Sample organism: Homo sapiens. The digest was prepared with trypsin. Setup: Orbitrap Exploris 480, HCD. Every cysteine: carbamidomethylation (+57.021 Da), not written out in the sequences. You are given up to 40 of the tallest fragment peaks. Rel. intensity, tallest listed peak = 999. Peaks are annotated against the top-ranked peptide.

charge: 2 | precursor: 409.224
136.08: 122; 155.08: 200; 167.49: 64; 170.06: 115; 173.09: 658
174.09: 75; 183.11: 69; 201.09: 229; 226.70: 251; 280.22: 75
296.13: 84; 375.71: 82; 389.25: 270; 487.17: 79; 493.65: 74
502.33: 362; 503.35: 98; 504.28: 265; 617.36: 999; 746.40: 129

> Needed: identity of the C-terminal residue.
Leucine or isoleucine, i.e. L/I.

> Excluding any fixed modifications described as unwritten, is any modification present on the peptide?
No.

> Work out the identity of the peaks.
389.25 -> y3, 502.33 -> y4, 617.36 -> y5, 746.40 -> y6, 201.09 -> b2, 173.09 -> a2

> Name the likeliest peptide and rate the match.
AEDITRL, probability 98%